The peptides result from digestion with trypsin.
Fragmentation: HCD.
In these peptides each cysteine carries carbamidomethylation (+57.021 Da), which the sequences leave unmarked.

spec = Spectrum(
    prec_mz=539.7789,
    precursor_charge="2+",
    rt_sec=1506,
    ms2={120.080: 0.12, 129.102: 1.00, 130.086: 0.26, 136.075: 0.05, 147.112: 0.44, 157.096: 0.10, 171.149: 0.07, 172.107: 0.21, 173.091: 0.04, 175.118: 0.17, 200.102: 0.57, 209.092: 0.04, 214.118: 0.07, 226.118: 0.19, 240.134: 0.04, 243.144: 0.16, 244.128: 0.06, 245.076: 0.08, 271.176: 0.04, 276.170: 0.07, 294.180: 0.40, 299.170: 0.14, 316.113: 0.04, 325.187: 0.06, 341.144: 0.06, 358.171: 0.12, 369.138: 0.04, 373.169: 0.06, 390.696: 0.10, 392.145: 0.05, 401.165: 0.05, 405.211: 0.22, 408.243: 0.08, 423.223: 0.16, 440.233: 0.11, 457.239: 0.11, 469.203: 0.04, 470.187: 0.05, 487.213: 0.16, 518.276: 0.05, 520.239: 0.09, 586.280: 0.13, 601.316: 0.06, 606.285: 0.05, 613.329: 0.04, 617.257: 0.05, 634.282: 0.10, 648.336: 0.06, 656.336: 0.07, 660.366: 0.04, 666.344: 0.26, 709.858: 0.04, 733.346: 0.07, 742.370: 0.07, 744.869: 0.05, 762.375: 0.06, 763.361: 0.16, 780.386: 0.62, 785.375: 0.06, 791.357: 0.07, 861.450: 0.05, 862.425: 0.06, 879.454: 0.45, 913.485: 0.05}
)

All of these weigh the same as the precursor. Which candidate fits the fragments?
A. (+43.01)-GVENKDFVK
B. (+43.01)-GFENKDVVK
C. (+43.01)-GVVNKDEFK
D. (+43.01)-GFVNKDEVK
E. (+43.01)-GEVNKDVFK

Answer: C, (+43.01)-GVVNKDEFK.

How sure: near certain
Ion assignments: [(147.112, "y1"), (294.180, "y2"), (423.223, "y3"), (666.344, "y5"), (780.386, "y6"), (390.696, "y6++"), (879.454, "y7"), (440.233, "y7++"), (200.102, "b2"), (299.170, "b3"), (656.336, "b6"), (785.375, "b7"), (129.102, "y1-H2O"), (130.086, "y1-NH3"), (276.170, "y2-H2O"), (405.211, "y3-H2O"), (520.239, "y4-H2O"), (648.336, "y5-H2O"), (762.375, "y6-H2O"), (763.361, "y6-NH3"), (861.450, "y7-H2O"), (862.425, "y7-NH3"), (172.107, "a2"), (271.176, "a3"), (214.118, "internal-VN"), (243.144, "internal-NK"), (244.128, "internal-KD"), (245.076, "internal-DE"), (358.171, "internal-NKD"), (373.169, "internal-KDE"), (392.145, "internal-DEF"), (457.239, "internal-VNKD"), (487.213, "internal-NKDE"), (120.080, "imm(F)")]